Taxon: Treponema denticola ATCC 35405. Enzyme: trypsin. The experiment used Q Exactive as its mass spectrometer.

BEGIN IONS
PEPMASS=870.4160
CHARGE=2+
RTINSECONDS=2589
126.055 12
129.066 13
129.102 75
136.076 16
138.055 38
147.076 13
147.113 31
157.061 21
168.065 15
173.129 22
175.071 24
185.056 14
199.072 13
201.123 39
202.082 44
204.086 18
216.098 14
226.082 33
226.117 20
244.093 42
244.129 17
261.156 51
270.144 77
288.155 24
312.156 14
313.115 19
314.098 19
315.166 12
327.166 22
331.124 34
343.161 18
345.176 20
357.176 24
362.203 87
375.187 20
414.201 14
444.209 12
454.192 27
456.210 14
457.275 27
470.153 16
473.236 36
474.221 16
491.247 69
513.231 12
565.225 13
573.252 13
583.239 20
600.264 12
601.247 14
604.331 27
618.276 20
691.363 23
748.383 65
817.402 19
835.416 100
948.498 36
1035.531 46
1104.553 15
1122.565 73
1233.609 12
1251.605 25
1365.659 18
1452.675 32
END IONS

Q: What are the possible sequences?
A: SSISNESSLSGSIETNK
Certainty: secure
Could also be: none close

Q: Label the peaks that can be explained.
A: 147.113 -> y1 | 261.156 -> y2 | 362.203 -> y3 | 491.247 -> y4 | 604.331 -> y5 | 691.363 -> y6 | 748.383 -> y7 | 835.416 -> y8 | 948.498 -> y9 | 1035.531 -> y10 | 1122.565 -> y11 | 1251.605 -> y12 | 1365.659 -> y13 | 1452.675 -> y14 | 175.071 -> b2 | 288.155 -> b3 | 375.187 -> b4 | 618.276 -> b6 | 129.102 -> y1-H2O | 244.129 -> y2-NH3 | 345.176 -> y3-NH3 | 473.236 -> y4-H2O | 474.221 -> y4-NH3 | 817.402 -> y8-H2O | 1104.553 -> y11-H2O | 157.061 -> b2-H2O | 270.144 -> b3-H2O | 357.176 -> b4-H2O | 600.264 -> b6-H2O | 601.247 -> b6-NH3 | 147.076 -> a2 | 173.129 -> internal SI-CO | 201.123 -> internal SI | 202.082 -> internal SN | 216.098 -> internal TN | 226.082 -> internal NE-H2O | 244.093 -> internal NE | 313.115 -> internal SNE-H2O | 315.166 -> internal ISN | 331.124 -> internal SNE | 444.209 -> internal ISNE